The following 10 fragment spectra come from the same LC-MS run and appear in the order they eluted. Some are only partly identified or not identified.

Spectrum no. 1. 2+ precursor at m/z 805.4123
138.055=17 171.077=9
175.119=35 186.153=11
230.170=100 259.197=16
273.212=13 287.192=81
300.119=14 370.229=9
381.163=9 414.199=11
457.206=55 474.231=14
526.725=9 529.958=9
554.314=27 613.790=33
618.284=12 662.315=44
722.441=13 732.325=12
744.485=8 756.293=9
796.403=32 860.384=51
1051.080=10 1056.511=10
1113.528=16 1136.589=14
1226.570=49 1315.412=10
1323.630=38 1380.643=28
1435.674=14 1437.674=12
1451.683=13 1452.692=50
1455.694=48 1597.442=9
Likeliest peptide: (+229.16)-GPP(+15.99)GPVGANGSP(+15.99)GER [75%]
Observed mass: 1608.810 Da
Interpreted peaks:
- 230.170: intact tag
- 287.192: b1
- 457.206: y4-NH3
- 860.384: y9
- 1226.570: y13
- 662.315: y14++
- 1323.630: y14
- 175.119: y1
- 613.790: y13++
- 796.403: precursor-H2O++
- 554.314: b4
- 1113.528: y12
- 259.197: a1
- 474.231: y4
- 300.119: internal P(+15.99)GE
- 1136.589: b11
- 618.284: y6
- 732.325: y7
- 1056.511: y11
- 171.077: internal P(+15.99)G

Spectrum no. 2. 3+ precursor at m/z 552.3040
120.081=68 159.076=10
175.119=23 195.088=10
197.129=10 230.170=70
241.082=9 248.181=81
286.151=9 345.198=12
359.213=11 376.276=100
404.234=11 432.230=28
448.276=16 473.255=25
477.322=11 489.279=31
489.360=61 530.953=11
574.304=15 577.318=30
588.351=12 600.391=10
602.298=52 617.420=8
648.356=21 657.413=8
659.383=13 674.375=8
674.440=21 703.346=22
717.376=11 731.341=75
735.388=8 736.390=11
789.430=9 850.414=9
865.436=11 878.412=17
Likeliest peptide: (+229.16)-ENEEFTGQLK(+229.16) selected as M+2 [99%]
Calculated monoisotopic mass: 1651.8823 Da; Observed mass: 1653.890 Da (M+2 peak)
Interpreted peaks:
- 376.276: y1
- 731.341: b4
- 230.170: intact tag
- 120.081: Imm-F
- 489.360: y2
- 602.298: b3
- 432.230: y9+++
- 473.255: b2
- 703.346: a4
- 674.440: y4
- 878.412: b5
- 574.304: a3
- 359.213: b1
- 600.391: y3-NH3
- 159.076: internal TG
- 850.414: a5
- 617.420: y3
- 657.413: y4-NH3

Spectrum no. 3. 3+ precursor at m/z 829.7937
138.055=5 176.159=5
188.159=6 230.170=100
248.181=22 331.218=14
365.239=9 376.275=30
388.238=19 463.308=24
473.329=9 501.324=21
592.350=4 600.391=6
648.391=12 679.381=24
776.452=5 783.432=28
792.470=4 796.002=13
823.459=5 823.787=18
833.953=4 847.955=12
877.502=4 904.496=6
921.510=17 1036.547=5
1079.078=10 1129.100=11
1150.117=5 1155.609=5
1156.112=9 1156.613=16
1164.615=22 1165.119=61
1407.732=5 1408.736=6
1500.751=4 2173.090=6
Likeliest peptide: (+229.16)-TGLFQTSK(+229.16)EDELSESK(+229.16) selected as M+1 [99%]
Calculated monoisotopic mass: 2485.3520 Da; Observed mass: 2486.359 Da (M+1 peak)
Interpreted peaks:
- 230.170: intact tag
- 376.275: y1
- 783.432: b10++
- 679.381: y4
- 463.308: y2
- 501.324: b3
- 388.238: b2
- 823.787: precursor-NH3+++
- 921.510: y6
- 331.218: b1
- 847.955: b11++
- 648.391: b4
- 473.329: a3
- 904.496: b12++
- 776.452: b5
- 1036.547: y7
- 823.459: precursor-H2O+++
- 877.502: b6
- 792.470: y5
- 592.350: y3

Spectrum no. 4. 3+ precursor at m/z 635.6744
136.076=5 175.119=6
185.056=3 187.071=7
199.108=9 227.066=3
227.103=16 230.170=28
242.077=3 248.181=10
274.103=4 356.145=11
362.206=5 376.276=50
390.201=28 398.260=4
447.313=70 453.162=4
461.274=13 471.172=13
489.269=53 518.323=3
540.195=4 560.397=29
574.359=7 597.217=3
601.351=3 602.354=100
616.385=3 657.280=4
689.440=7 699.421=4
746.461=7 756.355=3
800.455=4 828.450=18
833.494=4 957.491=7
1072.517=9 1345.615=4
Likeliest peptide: (+229.16)-C(+57.02)VLPEEDSGELAK(+229.16) [99%]
Calculated monoisotopic mass: 1903.9967 Da; Precursor error: +2.5 ppm; Observed mass: 1904.001 Da
Interpreted peaks:
- 602.354: b3
- 447.313: y2
- 489.269: b2
- 376.276: y1
- 560.397: y3
- 390.201: b1
- 230.170: intact tag
- 828.450: b5
- 227.103: internal PE
- 471.172: internal PEED
- 461.274: a2
- 356.145: internal PEE
- 199.108: internal PE-CO
- 1072.517: b7
- 746.461: y5
- 187.071: internal GE
- 574.359: a3
- 689.440: y4
- 957.491: b6
- 362.206: a1
- 800.455: a5
- 274.103: internal SGE
- 833.494: y6
- 1345.615: b10

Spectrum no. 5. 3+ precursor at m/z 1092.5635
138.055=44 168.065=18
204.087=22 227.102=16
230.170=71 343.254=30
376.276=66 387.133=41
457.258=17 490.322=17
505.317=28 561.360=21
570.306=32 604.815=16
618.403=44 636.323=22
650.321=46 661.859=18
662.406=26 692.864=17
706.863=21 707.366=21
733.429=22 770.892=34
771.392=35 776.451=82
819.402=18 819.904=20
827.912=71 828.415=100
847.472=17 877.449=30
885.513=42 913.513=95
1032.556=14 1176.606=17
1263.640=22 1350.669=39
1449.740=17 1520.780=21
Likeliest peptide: (+229.16)-LFATNHPEC(+57.02)LQNVAVSSGSGQNDLEK(+229.16) selected as M+2 [99%]
Calculated monoisotopic mass: 3272.6501 Da; Observed mass: 3274.669 Da (M+2 peak)
Interpreted peaks:
- 828.415: b12++ M+1
- 913.513: b6
- 776.451: b5
- 230.170: intact tag
- 827.912: b12++
- 376.276: y1
- 650.321: b9++
- 618.403: y3
- 885.513: a6
- 387.133: internal PEC(+57.02)
- 1350.669: y11
- 771.392: b11++ M+1
- 770.892: b11++
- 570.306: b8++
- 343.254: b1
- 877.449: b13++
- 505.317: y2
- 662.406: b4
- 1263.640: y10
- 733.429: y4
- 561.360: b3
- 707.366: b10++ M+1
- 1520.780: y13
- 706.863: b10++
- 819.904: b12-NH3++ M+1
- 819.402: b12-NH3++
- 847.472: y5
- 457.258: b6++
- 490.322: b2
- 1449.740: y12
- 1176.606: y9
- 227.102: internal PE
- 1032.556: y7

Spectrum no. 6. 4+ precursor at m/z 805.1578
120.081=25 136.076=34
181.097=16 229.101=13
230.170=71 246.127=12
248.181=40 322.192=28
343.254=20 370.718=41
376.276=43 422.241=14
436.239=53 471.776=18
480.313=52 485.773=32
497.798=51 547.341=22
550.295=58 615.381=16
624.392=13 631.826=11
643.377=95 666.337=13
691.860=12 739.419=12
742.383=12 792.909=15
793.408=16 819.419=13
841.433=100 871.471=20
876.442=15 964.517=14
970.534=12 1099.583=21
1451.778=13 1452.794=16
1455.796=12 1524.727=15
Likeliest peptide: (+229.16)-LHYPMVEYC(+57.02)IPTTSGEDVRDFTK(+229.16) selected as M+1 [99%]
Calculated monoisotopic mass: 3215.6037 Da; Observed mass: 3216.602 Da (M+1 peak)
Interpreted peaks:
- 841.433: y13++
- 643.377: b3
- 230.170: intact tag
- 550.295: b7++
- 436.239: b5++
- 480.313: b2
- 497.798: y6++
- 376.276: y1
- 370.718: b4++
- 136.076: Imm-Y
- 485.773: b6++
- 322.192: b3++
- 120.081: Imm-F
- 1099.583: b7
- 871.471: b5
- 343.254: b1
- 793.408: y12++ M+1
- 615.381: a3
- 792.909: y12++
- 624.392: y3
- 229.101: internal PM
- 970.534: b6
- 691.860: y10++
- 742.383: y11++
- 739.419: y4
- 631.826: b8++

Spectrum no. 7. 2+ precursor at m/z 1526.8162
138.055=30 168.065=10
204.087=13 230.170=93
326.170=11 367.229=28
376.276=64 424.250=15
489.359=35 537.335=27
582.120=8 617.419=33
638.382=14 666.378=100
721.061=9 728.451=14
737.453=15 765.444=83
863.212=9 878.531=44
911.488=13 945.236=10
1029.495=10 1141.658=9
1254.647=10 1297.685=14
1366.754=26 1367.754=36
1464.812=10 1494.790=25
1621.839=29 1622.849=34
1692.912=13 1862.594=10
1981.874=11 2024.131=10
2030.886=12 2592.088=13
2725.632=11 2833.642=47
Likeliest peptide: (+229.16)-HGLEVIYM(+15.99)IEPIDEYC(+57.02)VQQLK(+229.16) selected as M+1 [85%]
Calculated monoisotopic mass: 3050.5863 Da; Observed mass: 3051.618 Da (M+1 peak)
Interpreted peaks:
- 666.378: b4
- 230.170: intact tag
- 765.444: b5
- 376.276: y1
- 878.531: b6
- 1367.754: b10-CH4SO M+1
- 489.359: y2
- 1622.849: y11 M+1
- 617.419: y3
- 1621.839: y11
- 367.229: b1
- 537.335: b3
- 1366.754: b10-CH4SO
- 737.453: a5
- 424.250: b2
- 638.382: a4
- 728.451: y4-NH3
- 326.170: internal PID

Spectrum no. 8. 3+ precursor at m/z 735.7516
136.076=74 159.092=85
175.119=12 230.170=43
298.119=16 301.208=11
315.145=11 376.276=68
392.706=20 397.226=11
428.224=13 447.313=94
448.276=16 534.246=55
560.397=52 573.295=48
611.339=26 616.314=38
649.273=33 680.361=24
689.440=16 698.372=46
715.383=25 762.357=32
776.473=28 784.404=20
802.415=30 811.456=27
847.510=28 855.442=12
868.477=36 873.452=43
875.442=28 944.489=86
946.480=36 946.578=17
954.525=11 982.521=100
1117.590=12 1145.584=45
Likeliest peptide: (+229.16)-AFYSLGNYIVASEIAK(+229.16) selected as M+1 [99%]
Calculated monoisotopic mass: 2203.2295 Da; Observed mass: 2204.233 Da (M+1 peak)
Interpreted peaks:
- 982.521: b7
- 447.313: y2
- 136.076: Imm-Y
- 376.276: y1
- 560.397: y3
- 698.372: b4
- 1145.584: b8
- 230.170: intact tag
- 868.477: b6
- 776.473: y5
- 847.510: y6
- 811.456: b5
- 611.339: b3
- 680.361: b4-H2O
- 946.578: y7
- 448.276: b2
- 689.440: y4
- 1117.590: a8
- 301.208: b1
- 954.525: a7

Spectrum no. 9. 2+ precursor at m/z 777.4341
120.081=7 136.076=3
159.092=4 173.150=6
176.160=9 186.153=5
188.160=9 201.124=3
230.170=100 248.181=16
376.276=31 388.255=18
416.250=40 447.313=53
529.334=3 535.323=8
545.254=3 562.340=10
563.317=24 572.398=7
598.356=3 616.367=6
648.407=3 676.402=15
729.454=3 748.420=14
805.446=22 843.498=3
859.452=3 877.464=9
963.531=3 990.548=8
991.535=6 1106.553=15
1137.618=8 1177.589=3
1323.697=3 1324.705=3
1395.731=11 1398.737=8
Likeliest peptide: (+229.16)-WFLEWDAK(+229.16) selected as M+1 [99%]
Calculated monoisotopic mass: 1551.8491 Da; Observed mass: 1552.854 Da (M+1 peak)
Interpreted peaks:
- 230.170: intact tag
- 447.313: y2
- 416.250: b1
- 376.276: y1
- 563.317: b2
- 805.446: b4
- 388.255: a1
- 1106.553: b6
- 676.402: b3
- 748.420: y4
- 562.340: y3
- 877.464: y5
- 1137.618: y7
- 535.323: a2
- 990.548: y6
- 120.081: Imm-F
- 159.092: Imm-W
- 648.407: a3
- 859.452: y5-H2O
- 1177.589: b7

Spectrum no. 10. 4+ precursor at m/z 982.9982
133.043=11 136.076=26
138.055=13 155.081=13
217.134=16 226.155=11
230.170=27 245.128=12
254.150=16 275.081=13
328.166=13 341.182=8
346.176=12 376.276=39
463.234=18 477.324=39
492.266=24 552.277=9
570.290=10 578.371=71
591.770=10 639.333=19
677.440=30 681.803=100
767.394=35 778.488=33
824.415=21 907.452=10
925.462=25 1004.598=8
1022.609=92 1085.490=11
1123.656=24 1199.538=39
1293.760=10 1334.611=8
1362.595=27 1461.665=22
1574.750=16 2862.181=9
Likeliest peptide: (+229.16)-FDFQGTC(+57.02)NYVLATTGC(+57.02)PGVSTQGLTPFTVTTK(+229.16) selected as M+2 [95%]
Calculated monoisotopic mass: 3925.9636 Da; Observed mass: 3927.964 Da (M+2 peak)
Interpreted peaks:
- 1022.609: y7
- 578.371: y3
- 1199.538: b8
- 376.276: y1
- 477.324: y2
- 767.394: b4
- 778.488: y5
- 677.440: y4
- 230.170: intact tag
- 1362.595: b9
- 136.076: Imm-Y
- 925.462: b6
- 492.266: b2
- 1123.656: y8
- 1461.665: b10
- 824.415: b5
- 639.333: b3
- 254.150: internal PGV
- 217.134: internal PF-CO
- 1574.750: b11
- 328.166: internal TPF-H2O
- 275.081: internal C(+57.02)N
- 155.081: internal PG
- 346.176: internal TPF
- 245.128: internal PF
- 133.043: Imm-C(cam)
- 1085.490: b7
- 1293.760: y10
- 907.452: b6-H2O
- 570.290: internal PGVSTQ
- 1334.611: a9
- 341.182: internal PGVS
- 1004.598: y7-H2O

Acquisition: Sample from Homo sapiens. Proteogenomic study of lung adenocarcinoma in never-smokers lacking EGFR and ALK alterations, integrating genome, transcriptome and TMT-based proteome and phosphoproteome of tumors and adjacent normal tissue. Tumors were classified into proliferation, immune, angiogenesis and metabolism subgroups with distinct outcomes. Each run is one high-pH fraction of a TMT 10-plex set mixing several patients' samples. Sample details: material: lung tissue; clinical group: never-smoker lung adenocarcinoma without EGFR or ALK alteration; extract: tryptic peptides, high-pH reversed-phase fraction, global proteome; fraction: 21. Enzyme: trypsin. Acquisition: HCD on Q Exactive.